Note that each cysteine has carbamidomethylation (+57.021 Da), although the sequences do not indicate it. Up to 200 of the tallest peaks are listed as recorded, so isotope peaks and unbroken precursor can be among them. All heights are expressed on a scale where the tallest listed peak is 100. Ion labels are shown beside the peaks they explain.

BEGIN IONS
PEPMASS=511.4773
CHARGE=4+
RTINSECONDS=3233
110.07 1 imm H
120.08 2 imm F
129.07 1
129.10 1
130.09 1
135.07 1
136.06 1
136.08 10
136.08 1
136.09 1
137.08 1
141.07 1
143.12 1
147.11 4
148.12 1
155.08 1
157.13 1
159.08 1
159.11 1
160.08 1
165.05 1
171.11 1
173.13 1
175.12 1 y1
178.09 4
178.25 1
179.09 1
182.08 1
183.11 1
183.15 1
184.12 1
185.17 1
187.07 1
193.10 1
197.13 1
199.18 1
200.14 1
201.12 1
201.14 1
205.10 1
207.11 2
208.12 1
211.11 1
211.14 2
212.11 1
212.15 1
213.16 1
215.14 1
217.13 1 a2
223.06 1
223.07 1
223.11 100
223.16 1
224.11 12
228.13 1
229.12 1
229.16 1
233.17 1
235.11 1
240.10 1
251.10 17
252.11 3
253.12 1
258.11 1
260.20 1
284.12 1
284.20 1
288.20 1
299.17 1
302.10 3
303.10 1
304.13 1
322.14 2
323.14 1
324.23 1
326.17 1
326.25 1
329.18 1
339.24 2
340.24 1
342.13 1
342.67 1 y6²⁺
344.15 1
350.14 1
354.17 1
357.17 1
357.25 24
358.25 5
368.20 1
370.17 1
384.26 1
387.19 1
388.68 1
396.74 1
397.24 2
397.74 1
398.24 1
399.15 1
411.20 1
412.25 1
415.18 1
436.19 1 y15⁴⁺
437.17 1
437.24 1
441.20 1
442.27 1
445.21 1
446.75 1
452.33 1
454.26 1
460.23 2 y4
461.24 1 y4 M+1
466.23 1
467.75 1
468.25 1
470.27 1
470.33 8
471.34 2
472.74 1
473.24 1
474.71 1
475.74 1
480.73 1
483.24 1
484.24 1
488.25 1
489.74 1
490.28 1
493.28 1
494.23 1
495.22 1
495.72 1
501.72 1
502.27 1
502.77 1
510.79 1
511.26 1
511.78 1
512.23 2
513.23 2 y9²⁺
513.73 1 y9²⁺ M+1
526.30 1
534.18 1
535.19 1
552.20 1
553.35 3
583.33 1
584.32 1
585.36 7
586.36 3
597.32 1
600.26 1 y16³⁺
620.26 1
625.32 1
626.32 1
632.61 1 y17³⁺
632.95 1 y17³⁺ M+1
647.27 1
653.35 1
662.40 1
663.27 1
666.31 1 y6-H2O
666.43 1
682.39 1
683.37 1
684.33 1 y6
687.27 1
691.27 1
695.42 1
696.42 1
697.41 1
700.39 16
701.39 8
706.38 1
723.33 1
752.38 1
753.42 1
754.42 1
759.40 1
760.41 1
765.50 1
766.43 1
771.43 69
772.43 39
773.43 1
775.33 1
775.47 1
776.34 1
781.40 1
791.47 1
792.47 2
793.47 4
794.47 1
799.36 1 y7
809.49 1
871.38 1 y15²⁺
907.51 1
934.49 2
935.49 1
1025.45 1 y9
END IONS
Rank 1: FPGLHGM(ox)FDPEDSHPGMR
ID confidence: weak
Further peaks fit a co-eluting peptide: SYADDLPLK [z=2] - y1 147.11, b2 251.10, y2 260.20, b3 322.14, y3 357.25, b4 437.17, y4 470.33, b5 552.20, y5 585.36, y6 700.39, y7 771.43, y8 934.49

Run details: The sample was taken from Moorella thermoacetica ATCC 39073. The sample: strain: ATCC 39073. Digestion was done with trypsin. The spectra come from Orbitrap Fusion Lumos, and fragmentation was by HCD.